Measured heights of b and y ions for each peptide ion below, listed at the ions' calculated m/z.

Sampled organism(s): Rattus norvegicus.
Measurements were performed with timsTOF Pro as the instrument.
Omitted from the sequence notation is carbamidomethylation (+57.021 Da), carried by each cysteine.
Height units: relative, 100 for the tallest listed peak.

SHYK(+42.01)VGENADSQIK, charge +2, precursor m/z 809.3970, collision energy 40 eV
225.0982 Th, 79 "b2"
388.1616 Th, 100 "b3"
475.2875 Th, 68 "y4"
558.2671 Th, 77 "b4"
657.3355 Th, 70 "b5"
661.3515 Th, 97 "y6"
714.3569 Th, 27 "b6"
775.3945 Th, 30 "y7"
843.3995 Th, 59 "b7"
904.4371 Th, 64 "y8"
957.4424 Th, 41 "b8"
961.4585 Th, 63 "y9"
1028.4796 Th, 57 "b9"
1060.5270 Th, 58 "y10"
1143.5065 Th, 52 "b10"
1230.5386 Th, 47 "b11"
1230.6324 Th, 43 "y11"
1393.6958 Th, 37 "y12"

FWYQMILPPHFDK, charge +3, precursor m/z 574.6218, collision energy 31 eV
334.1550 Th, 59 "b2"
370.6899 Th, 40 "y6^2"
497.2183 Th, 31 "b3"
546.2671 Th, 40 "y4"
625.2769 Th, 25 "b4"
643.3198 Th, 43 "y5"
694.8552 Th, 36 "y11^2"
740.3726 Th, 100 "y6"
756.3174 Th, 48 "b5"
853.4567 Th, 37 "y7"
869.4015 Th, 26 "b6"
966.5407 Th, 25 "y8"
982.4855 Th, 58 "b7"
1097.5812 Th, 20 "y9"

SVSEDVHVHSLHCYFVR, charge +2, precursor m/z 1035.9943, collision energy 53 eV
518.2093 Th, 50 "b5"
584.3191 Th, 59 "y4"
744.3497 Th, 98 "y5"
754.3366 Th, 93 "b7"
853.4050 Th, 100 "b8"
881.4087 Th, 86 "y6"
990.4639 Th, 50 "b9"
994.4927 Th, 71 "y7"
1218.5836 Th, 78 "y9"

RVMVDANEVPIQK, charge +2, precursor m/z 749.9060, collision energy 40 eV
275.1714 Th, 41 "y2"
387.2173 Th, 24 "b3"
485.3082 Th, 100 "y4"
486.2857 Th, 26 "b4"
584.3766 Th, 18 "y5"
601.3126 Th, 21 "b5"
672.3497 Th, 3 "b6"
786.3927 Th, 38 "b7"
898.4993 Th, 20 "y8"
915.4353 Th, 93 "b8"
1013.5262 Th, 8 "y9"
1014.5037 Th, 77 "b9"
1112.5946 Th, 24 "y10"
1224.6405 Th, 8 "b11"
1352.6991 Th, 7 "b12"

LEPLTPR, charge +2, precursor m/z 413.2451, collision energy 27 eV
243.1339 Th, 37 "b2"
373.2194 Th, 33 "y3"
486.3035 Th, 28 "y4"
583.3562 Th, 100 "y5"
712.3988 Th, 4 "y6"

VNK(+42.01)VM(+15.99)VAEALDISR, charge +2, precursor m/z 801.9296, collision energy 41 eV
262.1510 Th, 42 "y2"
375.2350 Th, 44 "y3"
384.2242 Th, 100 "b3"
483.2926 Th, 92 "b4"
490.2620 Th, 44 "y4"
603.3461 Th, 43 "y5"
630.3279 Th, 41 "b5"
674.3832 Th, 30 "y6"
729.3964 Th, 16 "b6"
800.4335 Th, 14 "b7"
803.4258 Th, 44 "y7"
874.4629 Th, 92 "y8"
929.4761 Th, 31 "b8"
973.5313 Th, 43 "y9"
1000.5132 Th, 30 "b9"
1113.5973 Th, 12 "b10"
1120.5667 Th, 56 "y10"
1219.6351 Th, 16 "y11"
1228.6241 Th, 18 "b11"

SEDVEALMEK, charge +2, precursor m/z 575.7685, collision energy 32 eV
276.1554 Th, 21 "y2"
332.1088 Th, 26 "b3"
407.1959 Th, 13 "y3"
431.1772 Th, 28 "b4"
720.3597 Th, 100 "y6"
819.4280 Th, 23 "y7"
934.4550 Th, 16 "y8"

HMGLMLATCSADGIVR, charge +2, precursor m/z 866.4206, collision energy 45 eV
269.1067 Th, 100 "b2"
326.1281 Th, 57 "b3"
439.2122 Th, 50 "b4"
444.2929 Th, 42 "y4"
570.2527 Th, 64 "b5"
630.3569 Th, 66 "y6"
683.3367 Th, 33 "b6"
717.3890 Th, 14 "y7"
754.3738 Th, 45 "b7"
855.4216 Th, 40 "b8"
877.4196 Th, 6 "y8"
978.4673 Th, 9 "y9"
1049.5044 Th, 17 "y10"
1102.4843 Th, 30 "b10"
1162.5885 Th, 51 "y11"
1288.5482 Th, 14 "b12"
1293.6290 Th, 16 "y12"

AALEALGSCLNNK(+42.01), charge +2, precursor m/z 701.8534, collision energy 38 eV
256.1656 Th, 49 "b3"
303.1663 Th, 100 "y2"
385.2082 Th, 52 "b4"
417.2092 Th, 50 "y3"
456.2453 Th, 46 "b5"
530.2933 Th, 57 "y4"
569.3293 Th, 41 "b6"
626.3508 Th, 24 "b7"
690.3239 Th, 49 "y5"
713.3828 Th, 38 "b8"
777.3560 Th, 17 "y6"
834.3774 Th, 52 "y7"
873.4135 Th, 43 "b9"
947.4615 Th, 50 "y8"
986.4976 Th, 32 "b10"
1018.4986 Th, 31 "y9"
1100.5405 Th, 34 "b11"
1147.5413 Th, 15 "y10"
1214.5834 Th, 18 "b12"